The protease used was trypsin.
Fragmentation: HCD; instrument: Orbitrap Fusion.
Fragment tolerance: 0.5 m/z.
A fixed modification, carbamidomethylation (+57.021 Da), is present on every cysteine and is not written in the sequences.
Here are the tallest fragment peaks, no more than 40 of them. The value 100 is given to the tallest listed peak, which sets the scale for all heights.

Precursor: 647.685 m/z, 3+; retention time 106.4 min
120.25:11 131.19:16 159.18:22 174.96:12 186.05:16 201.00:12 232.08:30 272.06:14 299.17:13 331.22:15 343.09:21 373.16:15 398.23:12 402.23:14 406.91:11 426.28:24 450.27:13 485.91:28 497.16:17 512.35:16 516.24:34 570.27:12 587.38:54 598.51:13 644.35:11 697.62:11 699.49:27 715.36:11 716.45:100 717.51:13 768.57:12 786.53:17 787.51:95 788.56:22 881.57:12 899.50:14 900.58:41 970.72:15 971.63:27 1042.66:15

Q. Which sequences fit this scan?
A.
* SALTAAEAALAALAEANAVGR: confident, 99%

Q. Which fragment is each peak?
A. 174.96: y1, 232.08: y2, 331.22: y3, 402.23: y4, 516.24: y5, 587.38: y6, 716.45: y7, 787.51: y8, 900.58: y9, 971.63: y10, 1042.66: y11, 159.18: b2, 272.06: b3, 373.16: b4, 644.35: b7, 715.36: b8, 786.53: b9, 899.50: b10, 450.27: b10²⁺, 970.72: b11, 485.91: b11²⁺, 699.49: y7-NH3, 426.28: b5-H2O, 768.57: b9-H2O, 881.57: b10-H2O, 512.35: b12-H2O²⁺, 131.19: a2, 717.51: y7 M+1, 788.56: y8 M+1

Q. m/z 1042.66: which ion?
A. The annotation at m/z 1042.66 is y11, which stands for the last 11 residues (AALAEANAVGR), charge 1+.

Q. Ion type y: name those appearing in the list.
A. y1, y2, y3, y4, y5, y6, y7, y8, y9, y10 and y11.

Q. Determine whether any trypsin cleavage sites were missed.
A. Missed cleavages: none.